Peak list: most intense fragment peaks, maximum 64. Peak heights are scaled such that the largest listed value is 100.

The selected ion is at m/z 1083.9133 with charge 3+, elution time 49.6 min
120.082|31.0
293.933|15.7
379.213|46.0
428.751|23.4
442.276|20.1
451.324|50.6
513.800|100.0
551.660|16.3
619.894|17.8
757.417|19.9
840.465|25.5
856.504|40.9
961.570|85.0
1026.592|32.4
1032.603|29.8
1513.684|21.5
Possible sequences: {"[TMTpro]-HSVEVLGIVSDDAETDFVAPGENLK[TMTpro]": "good"}
Modifications: a TMTpro tag on the N-terminus and a TMTpro tag on K25 | Neutral mass: 3248.718 Da | Order taken from the database: S2-E4, L6-G7, I8-V18, P20-L24
Fragment ions: 513.800 is b7++, 961.570 is y6+, 451.324 is y1+, 379.213 is b4++, 1026.592 is b7+, 120.082 is Imm-F, 1032.603 is y7+, 428.751 is b5++, 442.276 is b1+, 757.417 is b4+

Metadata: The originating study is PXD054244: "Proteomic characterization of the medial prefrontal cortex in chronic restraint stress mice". The biological material was derived from Mus musculus. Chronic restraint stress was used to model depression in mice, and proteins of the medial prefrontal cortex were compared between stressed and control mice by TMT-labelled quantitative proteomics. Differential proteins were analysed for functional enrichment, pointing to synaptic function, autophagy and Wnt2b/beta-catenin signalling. Recorded for this sample: material: medial prefrontal cortex. Enzymatic digestion was performed using trypsin. Instrument for these spectra: Orbitrap Fusion Lumos.